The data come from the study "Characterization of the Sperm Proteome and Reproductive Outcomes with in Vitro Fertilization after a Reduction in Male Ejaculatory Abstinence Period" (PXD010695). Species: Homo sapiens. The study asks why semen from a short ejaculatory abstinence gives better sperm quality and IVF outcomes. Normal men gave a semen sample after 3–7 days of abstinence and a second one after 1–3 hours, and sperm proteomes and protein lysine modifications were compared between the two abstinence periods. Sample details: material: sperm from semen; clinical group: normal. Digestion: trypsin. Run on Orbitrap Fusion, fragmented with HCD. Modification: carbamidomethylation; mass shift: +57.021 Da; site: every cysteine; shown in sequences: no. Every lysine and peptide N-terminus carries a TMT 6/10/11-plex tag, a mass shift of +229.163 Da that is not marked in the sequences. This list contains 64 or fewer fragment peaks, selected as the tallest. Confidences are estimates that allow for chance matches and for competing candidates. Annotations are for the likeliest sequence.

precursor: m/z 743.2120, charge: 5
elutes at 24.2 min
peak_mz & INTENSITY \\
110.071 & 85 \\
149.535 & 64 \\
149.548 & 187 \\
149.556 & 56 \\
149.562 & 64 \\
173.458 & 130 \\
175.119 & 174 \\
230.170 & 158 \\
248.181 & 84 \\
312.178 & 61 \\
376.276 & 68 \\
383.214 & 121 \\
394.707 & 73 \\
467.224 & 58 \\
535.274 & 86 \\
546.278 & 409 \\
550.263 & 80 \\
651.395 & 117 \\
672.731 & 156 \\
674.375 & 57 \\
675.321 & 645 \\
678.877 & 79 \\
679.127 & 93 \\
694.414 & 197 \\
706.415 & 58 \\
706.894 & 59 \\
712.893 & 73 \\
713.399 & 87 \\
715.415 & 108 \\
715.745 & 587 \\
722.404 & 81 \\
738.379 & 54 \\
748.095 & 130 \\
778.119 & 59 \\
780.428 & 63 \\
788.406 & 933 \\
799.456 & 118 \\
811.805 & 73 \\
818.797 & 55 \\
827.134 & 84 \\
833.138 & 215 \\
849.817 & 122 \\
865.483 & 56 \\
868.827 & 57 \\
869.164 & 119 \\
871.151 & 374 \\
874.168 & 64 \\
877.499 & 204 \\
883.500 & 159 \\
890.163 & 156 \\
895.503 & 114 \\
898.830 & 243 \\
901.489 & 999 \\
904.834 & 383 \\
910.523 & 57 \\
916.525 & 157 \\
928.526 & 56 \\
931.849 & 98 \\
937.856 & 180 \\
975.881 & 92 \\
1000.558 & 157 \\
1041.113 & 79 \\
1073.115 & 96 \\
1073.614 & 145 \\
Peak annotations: 175.119 y1, 312.178 y2, 383.214 y3, 546.278 y4, 675.321 y5, 788.406 y6, 394.707 y6++, 901.489 y7, 1000.558 y8, 535.274 b3, 780.428 b10++, 672.731 b12+++, 1073.115 b13++, 715.745 b13+++, 748.095 b14+++, 799.456 b16+++, 833.138 b17+++, 871.151 b18+++, 904.834 b19+++, 937.856 b20+++, 467.224 int(PPGTN), 715.415 int(VKEE), 110.071 immonium H, 230.170 cleaved tag, 1073.614 b13++ isotope
Best candidate: M[Oxidation]ASPVNVKEEVKEPPGTNTVILEYAHR (prob. 99%)
Modified residues: oxidation on M1 | Formula: C156[13C]12H274N39[15N]3O49S | Calculated mass: 3711.0274 Da | Share of listed intensity explained: 63% | Cleavages seen: 16 of 26 | Protein: Small membrane A-kinase anchor protein (C2orf88, Q9BSF0) | Organism: Homo sapiens | Precursor neutral mass: 3711.024 Da | Stretches of unproven order: M1-S3, P4-E10, V11-K12, P15-G16